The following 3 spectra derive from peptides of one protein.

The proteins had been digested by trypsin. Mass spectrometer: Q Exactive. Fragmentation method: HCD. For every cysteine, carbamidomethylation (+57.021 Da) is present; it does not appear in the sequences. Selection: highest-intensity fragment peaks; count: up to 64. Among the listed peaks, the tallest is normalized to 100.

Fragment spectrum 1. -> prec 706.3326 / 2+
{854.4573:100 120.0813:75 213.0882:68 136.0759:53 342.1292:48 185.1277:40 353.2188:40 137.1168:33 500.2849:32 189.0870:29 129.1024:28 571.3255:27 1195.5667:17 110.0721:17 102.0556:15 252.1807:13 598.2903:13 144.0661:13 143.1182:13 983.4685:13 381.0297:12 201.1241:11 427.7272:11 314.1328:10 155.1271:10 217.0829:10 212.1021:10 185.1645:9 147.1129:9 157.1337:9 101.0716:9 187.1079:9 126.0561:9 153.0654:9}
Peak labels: 185.13 = y1 | 353.22 = y3 | 500.28 = y4 | 571.33 = y5 | 854.46 = y7 | 427.73 = y7^2 | 1195.57 = y10 | 598.29 = y10^2 | 217.08 = b2 | 314.13 = b3 | 189.09 = a2 | 213.09 = int(PD) | 342.13 = int(PDE) | 102.06 = Imm-E | 120.08 = Imm-F
Possible peptides:
#1 DTPDEPWAFPAR[Label:13C(6)15N(4)] (0.99)

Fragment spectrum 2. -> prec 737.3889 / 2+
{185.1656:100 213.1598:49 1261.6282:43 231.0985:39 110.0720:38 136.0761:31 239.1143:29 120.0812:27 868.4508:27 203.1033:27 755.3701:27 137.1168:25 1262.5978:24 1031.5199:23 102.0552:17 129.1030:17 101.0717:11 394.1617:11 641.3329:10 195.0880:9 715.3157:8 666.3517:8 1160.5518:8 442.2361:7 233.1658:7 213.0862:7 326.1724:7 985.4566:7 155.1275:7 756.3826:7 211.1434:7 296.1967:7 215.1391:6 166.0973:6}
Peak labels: 155.13 = y1 | 442.24 = y4 | 641.33 = y6 | 755.37 = y7 | 868.45 = y8 | 1031.52 = y9 | 1160.55 = y10 | 1261.63 = y11 | 213.16 = b2 | 137.12 = y1-H2O | 296.20 = b3-H2O | 185.17 = a2 | 203.10 = int(TE-CO) | 213.09 = int(TE-H2O) | 215.14 = int(IT) | 231.10 = int(TE) | 394.16 = int(TEY) | 101.07 = Imm-Q | 102.06 = Imm-E | 136.08 = Imm-Y
Possible peptides:
#1 VITEYLNAQESAK[Label:13C(6)15N(2)] (0.99)

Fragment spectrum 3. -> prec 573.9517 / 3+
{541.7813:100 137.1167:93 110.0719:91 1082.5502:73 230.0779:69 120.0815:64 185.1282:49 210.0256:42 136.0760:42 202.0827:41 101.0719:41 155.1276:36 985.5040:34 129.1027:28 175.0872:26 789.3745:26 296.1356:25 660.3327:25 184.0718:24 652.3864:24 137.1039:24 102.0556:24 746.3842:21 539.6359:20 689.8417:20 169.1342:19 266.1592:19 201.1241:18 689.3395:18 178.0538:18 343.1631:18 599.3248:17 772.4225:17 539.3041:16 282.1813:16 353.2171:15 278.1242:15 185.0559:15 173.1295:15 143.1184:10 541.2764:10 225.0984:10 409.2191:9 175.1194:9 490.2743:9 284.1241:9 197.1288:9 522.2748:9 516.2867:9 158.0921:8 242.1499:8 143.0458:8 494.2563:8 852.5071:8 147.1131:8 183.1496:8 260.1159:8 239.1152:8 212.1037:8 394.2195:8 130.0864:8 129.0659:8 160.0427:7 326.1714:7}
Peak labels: 185.13 = y1 | 282.18 = y2 | 353.22 = y3 | 516.29 = y4 | 660.33 = y6 | 789.37 = y7 | 985.50 = y9 | 1082.55 = y10 | 541.78 = y10^2 | 689.34 = y13^2 | 230.08 = b2 | 343.16 = b3 | 202.08 = a2 | 169.13 = int(PV-CO) | 197.13 = int(PV) | 225.10 = int(SH) | 278.12 = int(ASH-H2O) | 296.14 = int(ASH) | 326.17 = int(PVE) | 409.22 = int(IASH) | 102.06 = Imm-E | 110.07 = Imm-H | 136.08 = Imm-Y | 689.84 = y13^2+i
Possible peptides:
#1 NDIASHPPVEGSYAPR[Label:13C(6)15N(4)] (0.99)

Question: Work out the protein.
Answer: Staphylococcal nuclease domain-containing protein 1 (SND1, Q7KZF4, Homo sapiens).

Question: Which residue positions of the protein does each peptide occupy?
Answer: DTPDEPWAFPAR (72-83), NDIASHPPVEGSYAPR (716-731), VITEYLNAQESAK (874-886).

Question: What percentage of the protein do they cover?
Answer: A total of 41 of 910 residues (5%).